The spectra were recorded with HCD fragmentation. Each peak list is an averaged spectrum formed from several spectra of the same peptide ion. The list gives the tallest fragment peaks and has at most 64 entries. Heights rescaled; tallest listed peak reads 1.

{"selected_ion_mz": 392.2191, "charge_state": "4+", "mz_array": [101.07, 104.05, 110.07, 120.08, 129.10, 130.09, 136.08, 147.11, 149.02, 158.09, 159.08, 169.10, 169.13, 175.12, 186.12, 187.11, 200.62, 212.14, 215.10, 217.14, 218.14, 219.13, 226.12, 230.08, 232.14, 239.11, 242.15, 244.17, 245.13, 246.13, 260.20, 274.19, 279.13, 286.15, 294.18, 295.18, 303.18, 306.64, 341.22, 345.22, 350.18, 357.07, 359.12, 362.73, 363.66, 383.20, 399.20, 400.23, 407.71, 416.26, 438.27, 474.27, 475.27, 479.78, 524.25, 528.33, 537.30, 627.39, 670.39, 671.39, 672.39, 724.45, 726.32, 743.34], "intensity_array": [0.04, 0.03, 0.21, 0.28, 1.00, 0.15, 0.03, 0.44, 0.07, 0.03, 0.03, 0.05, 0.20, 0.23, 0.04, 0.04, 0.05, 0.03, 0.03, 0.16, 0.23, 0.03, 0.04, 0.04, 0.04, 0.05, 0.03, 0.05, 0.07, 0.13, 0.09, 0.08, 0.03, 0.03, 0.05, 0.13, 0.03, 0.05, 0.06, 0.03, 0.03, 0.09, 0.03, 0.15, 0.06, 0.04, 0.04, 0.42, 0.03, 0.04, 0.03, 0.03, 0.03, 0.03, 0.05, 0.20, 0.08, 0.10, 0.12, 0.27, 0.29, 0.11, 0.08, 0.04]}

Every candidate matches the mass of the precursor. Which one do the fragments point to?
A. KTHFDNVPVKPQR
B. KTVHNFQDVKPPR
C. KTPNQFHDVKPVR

A fits best.

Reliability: confident, 99%
Peak annotations:
* 175.12 = y1
* 303.18 = y2
* 400.23 = y3
* 200.62 = y3^2
* 528.33 = y4
* 627.39 = y5
* 724.45 = y6
* 362.73 = y6^2
* 242.15 = y6^3
* 743.34 = b6
* 158.09 = y1-NH3
* 286.15 = y2-NH3
* 383.20 = y3-NH3
* 212.14 = b2-H2O
* 350.18 = b3-NH3
* 306.64 = b5-NH3^2
* 726.32 = b6-NH3
* 363.66 = b6-NH3^2
* 101.07 = immonium Q
* 110.07 = immonium H
* 120.08 = immonium F